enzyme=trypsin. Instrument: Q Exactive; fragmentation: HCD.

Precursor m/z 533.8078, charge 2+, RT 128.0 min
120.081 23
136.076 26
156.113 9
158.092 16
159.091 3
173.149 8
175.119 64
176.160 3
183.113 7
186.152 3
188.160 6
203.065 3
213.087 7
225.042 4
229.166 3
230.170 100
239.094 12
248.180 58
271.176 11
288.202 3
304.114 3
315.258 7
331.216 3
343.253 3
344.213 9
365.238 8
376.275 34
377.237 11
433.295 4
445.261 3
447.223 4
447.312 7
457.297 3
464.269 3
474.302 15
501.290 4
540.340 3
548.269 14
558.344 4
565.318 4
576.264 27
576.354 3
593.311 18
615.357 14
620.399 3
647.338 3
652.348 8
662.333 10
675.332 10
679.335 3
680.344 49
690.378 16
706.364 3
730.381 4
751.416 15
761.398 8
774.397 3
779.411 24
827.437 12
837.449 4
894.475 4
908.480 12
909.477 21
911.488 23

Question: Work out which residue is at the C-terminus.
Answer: Arginine (R).

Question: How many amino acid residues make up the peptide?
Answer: Length: 7 residues.

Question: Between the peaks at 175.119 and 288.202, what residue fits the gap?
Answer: Taking the difference yields 113.083, in agreement with leucine or isoleucine (L/I), residue mass 113.084.

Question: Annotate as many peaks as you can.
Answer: 175.119 [y(1)+], 288.202 [y(2)+], 474.302 [y(4)+], 690.378 [y(6)+], 377.237 [b(1)+], 464.269 [b(2)+], 593.311 [b(3)+], 680.344 [b(4)+], 779.411 [b(5)+], 158.092 [y(1)-NH3+], 271.176 [y(2)-NH3+], 662.333 [b(4)-H2O+], 761.398 [b(5)-H2O+], 565.318 [a(3)+], 652.348 [a(4)+], 751.416 [a(5)+], 304.114 [internal SES], 120.081 [Imm-F], 230.170 [intact tag]

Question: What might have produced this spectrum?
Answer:
1) [+229.1629]-FSESVLR (confidence 98%)
Apparently also in the isolation window: [+229.1629]-GC[+57.0215]EVVPDVNVAGR/3 at m/z 534.28, with 447.223 [b(2)+], 576.264 [b(3)+], 615.357 [y(6)+], 675.332 [b(4)+], 730.381 [y(7)+], 774.397 [b(5)+], 827.437 [y(8)+]